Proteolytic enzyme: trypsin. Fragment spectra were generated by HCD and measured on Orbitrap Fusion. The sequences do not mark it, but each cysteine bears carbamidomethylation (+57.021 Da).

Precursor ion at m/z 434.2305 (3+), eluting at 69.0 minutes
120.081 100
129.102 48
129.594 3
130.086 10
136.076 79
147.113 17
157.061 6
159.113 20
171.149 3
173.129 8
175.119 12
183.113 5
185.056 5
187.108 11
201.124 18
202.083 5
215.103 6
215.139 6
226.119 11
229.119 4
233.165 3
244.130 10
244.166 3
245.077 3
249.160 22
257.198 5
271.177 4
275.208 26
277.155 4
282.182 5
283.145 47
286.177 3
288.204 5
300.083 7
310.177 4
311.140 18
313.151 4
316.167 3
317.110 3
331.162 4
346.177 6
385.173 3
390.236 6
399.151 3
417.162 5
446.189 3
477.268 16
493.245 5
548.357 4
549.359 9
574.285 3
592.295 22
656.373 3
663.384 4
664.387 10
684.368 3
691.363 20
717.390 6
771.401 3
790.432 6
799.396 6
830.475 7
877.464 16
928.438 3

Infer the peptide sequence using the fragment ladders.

Precursor at m/z 434.2305 and 3+, hence neutral mass 1299.670 Da.

The y series goes from the C-terminus, and its starting value is water plus a proton (19.018):
y1 147.113: +128.095 = K
y2 275.208: +128.095 = K
y3 390.236: +115.028 = D
y4 477.268: +87.032 = S
y5 592.295: +115.027 = D
y6 691.363: +99.068 = V
y7 790.432: +99.069 = V
y8 877.464: +87.032 = S
From the last y ion up to MH+: 423.21 = a gap that this step does not resolve

Putting the steps together: [423.21]SVVDSDKK. This is not a full sequence.

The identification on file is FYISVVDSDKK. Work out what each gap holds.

423.21: FYI, 423.216 by calculation
Peptide mass: 1299.671 Da (calculated).

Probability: 99%
Explained peaks: y1 +K 147.113, y2 +K 275.208, y3 +D 390.236, y4 +S 477.268, y5 +D 592.295, y6 +V 691.363, y7 +V 790.432, y8 +S 877.464, b2 +FY 311.140, y1-H2O 129.102, y1-NH3 130.086, y2-H2O 257.198, y2-NH3^2+ 129.594, y3-NH3^2+ 187.108, y5-H2O 574.285, b4-H2O 493.245, a2 283.145, internal IS-CO 173.129, internal IS-H2O 183.113, internal IS 201.124, internal VD 215.103, internal DK 244.130, internal YI-CO 249.160, internal YI 277.155, internal SVV 286.177, internal SDK-H2O 313.151, internal SDK 331.162, internal VDSD 417.162, internal DSDK 446.189, immonium F 120.081, immonium Y 136.076